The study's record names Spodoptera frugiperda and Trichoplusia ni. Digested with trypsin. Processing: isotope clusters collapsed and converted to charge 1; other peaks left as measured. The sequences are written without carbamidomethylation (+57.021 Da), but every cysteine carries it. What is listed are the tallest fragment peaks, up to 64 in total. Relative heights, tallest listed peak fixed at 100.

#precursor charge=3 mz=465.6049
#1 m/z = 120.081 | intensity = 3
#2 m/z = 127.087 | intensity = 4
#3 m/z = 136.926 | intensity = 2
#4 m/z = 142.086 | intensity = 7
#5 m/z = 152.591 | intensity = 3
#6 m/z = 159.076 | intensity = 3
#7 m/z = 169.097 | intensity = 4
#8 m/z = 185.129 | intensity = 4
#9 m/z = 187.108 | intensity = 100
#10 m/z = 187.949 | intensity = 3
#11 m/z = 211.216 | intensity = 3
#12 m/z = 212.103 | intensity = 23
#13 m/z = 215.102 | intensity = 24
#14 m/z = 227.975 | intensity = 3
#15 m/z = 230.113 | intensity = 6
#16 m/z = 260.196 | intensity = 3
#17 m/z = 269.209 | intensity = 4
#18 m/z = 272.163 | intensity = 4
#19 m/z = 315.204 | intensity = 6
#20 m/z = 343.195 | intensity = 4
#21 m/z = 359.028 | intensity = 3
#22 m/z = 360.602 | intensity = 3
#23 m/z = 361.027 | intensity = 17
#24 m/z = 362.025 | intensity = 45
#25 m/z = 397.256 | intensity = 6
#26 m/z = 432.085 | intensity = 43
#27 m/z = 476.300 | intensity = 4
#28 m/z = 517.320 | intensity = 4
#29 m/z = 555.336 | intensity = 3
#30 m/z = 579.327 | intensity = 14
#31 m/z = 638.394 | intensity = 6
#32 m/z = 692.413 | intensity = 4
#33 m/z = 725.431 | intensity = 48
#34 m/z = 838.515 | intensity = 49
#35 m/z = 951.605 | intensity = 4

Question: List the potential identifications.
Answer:
* DVASALLSLQHIK 99%

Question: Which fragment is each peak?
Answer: y(2) 260.196, y(3) 397.256, y(5) 638.394, y(6) 725.431, y(7) 838.515, y(8) 951.605, y(8)^2 476.300, y(10)^2 555.336, b(2) 215.102, a(2) 187.108, AS internal 159.076, AL internal 185.129, ASA-18 internal 212.103, ASA internal 230.113, ASAL internal 343.195

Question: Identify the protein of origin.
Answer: SFRICE_015204 (SFRICE_015204, A0A2H1VPE1, Spodoptera frugiperda), residues 295 to 307; it is shared, with other genes numbering 3.